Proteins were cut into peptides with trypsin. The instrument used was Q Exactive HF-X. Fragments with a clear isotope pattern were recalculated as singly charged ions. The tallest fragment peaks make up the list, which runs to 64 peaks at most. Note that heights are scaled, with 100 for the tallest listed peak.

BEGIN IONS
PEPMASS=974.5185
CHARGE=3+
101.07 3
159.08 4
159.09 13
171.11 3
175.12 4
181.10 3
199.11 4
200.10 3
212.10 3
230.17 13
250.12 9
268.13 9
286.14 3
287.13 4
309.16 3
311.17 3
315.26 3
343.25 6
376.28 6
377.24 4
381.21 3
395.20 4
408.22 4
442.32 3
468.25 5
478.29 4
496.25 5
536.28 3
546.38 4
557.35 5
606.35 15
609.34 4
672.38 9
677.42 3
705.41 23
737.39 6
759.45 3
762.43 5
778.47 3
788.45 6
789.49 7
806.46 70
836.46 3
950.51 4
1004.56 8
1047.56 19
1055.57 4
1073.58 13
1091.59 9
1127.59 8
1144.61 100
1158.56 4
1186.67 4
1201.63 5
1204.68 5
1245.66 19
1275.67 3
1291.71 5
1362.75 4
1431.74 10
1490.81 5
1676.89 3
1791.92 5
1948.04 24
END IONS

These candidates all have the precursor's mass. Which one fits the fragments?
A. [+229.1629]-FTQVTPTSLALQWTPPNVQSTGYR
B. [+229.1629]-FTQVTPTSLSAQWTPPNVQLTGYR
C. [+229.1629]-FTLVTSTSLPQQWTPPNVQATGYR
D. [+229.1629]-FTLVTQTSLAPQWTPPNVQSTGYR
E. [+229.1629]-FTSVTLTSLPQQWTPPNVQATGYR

Candidate B.

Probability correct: 0.99
Annotated peaks: immonium Q 101.07, internal-SA 159.08, immonium W 159.09, internal-TP-28 171.11, y1 175.12, internal-TP-18 181.10, internal-TP 199.11, internal-AQ 200.10, internal-PN 212.10, tag ion 230.17, internal-PTS-18 268.13, internal-PTS 286.14, internal-SAQ 287.13, internal-PPN 309.16, internal-PNV 311.17, b1 377.24, y3 395.20, internal-PPNV 408.22, b2 478.29, y4 496.25, internal-PPNVQ 536.28, b3 606.35, y5 609.34, a4 677.42, b4 705.41, y6 737.39, a5 778.47, b5-18 788.45, b5 806.46, y7 836.46, y8 950.51, b7 1004.56, y9 1047.56, b8-18 1073.58, b8 1091.59, y10-17 1127.59, y10 1144.61, b9-18 1186.67, b9 1204.68, y11 1245.66, b10 1291.71, b11 1362.75, y12 1431.74, b12 1490.81, b13 1676.89